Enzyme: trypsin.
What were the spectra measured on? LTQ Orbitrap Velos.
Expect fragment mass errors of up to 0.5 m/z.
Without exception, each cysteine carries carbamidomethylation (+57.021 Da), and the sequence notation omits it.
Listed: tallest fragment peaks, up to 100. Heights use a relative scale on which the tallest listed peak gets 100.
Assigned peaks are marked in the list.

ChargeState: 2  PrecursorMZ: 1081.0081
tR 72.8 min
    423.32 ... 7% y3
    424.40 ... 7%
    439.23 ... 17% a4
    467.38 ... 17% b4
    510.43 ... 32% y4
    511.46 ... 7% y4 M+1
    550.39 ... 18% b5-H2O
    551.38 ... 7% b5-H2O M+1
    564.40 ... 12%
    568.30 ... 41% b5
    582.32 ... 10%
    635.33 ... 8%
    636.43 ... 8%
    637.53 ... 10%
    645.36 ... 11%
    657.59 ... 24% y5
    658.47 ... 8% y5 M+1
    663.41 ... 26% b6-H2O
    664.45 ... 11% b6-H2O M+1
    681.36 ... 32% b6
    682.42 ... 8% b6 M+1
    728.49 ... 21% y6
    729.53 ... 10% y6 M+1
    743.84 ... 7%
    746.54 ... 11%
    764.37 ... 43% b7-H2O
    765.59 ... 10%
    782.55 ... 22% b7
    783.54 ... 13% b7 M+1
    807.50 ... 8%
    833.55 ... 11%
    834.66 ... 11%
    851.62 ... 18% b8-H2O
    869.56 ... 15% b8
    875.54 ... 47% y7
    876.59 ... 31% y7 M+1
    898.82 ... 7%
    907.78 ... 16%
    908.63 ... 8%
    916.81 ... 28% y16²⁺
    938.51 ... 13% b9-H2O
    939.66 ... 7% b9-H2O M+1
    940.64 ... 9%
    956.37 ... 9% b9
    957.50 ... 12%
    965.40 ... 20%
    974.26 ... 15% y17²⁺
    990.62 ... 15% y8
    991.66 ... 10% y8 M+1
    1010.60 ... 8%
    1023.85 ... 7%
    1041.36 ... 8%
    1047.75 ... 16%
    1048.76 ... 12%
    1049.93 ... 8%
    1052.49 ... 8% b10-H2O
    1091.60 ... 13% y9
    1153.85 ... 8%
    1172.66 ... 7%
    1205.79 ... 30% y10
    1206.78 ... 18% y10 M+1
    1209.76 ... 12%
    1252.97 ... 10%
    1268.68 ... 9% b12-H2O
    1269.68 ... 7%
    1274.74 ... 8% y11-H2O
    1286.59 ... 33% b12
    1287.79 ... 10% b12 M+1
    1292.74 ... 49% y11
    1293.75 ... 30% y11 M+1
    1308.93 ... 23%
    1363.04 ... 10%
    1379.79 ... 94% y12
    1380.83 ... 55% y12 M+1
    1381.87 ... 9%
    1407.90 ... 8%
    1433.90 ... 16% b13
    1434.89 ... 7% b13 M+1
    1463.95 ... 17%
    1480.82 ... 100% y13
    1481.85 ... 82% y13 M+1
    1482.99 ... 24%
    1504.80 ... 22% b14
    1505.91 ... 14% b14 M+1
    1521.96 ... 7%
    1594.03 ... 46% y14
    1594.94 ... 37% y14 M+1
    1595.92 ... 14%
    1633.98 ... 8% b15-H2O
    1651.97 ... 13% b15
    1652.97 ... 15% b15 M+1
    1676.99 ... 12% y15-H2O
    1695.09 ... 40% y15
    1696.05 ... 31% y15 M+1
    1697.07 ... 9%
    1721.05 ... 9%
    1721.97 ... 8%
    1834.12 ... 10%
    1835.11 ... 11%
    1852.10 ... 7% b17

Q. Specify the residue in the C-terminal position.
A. Lysine (K).

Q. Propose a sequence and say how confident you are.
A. VDDHTLTSSNTDFAFSLYK
Reliability: confident, 99%

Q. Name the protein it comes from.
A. Serpin domain-containing protein (JEQ12_008022, A0A835ZPL0), residues 35 to 53.

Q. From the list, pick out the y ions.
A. y3, y4, y5, y6, y7, y8, y9, y10, y11, y12, y13, y14, y15, y16 and y17.